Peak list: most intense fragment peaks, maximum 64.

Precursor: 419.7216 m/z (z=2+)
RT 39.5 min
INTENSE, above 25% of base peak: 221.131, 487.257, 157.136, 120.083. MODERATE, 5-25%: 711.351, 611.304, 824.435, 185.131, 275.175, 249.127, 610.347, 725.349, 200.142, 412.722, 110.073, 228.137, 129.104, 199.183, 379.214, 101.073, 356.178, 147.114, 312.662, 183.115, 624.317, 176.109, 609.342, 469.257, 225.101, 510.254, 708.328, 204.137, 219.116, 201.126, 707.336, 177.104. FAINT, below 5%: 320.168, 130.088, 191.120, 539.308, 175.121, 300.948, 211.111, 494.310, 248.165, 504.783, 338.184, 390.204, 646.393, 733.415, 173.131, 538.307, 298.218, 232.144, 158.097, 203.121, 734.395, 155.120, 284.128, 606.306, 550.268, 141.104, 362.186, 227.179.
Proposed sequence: INTMFGR
Match confidence: 99%
PTMs: none | Calculated monoisotopic mass: 837.4167 Da | Precursor error: +14.2 ppm | Intensity explained: 21% | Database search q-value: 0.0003
Assigned peaks:
120.083: imm(F)
611.304: y(5)
725.349: y(6)
200.142: a(2)
228.137: b(2)
379.214: y(3)
510.254: y(4)
708.328: y(6)-NH3
707.336: y(6)-H2O
175.121: y(1)
211.111: b(2)-NH3
232.144: y(2)
362.186: y(3)-NH3
Likely co-fragmented peptide: TFAIISHPDAGK [z=3] - y(1) 147.114, y(2) 204.137, b(2) 249.127, y(3) 275.175, y(4) 390.204, y(5) 487.257, y(6) 624.317, y(7) 711.351, y(8) 824.435

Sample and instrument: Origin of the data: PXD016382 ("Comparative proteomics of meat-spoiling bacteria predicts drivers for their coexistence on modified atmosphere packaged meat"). Recorded for this sample: material: bacterial cells; medium: meat simulation medium; time: exponential growth phase. Peptides were generated by digestion with trypsin. Fragmentation: HCD; instrument: Q Exactive HF-X.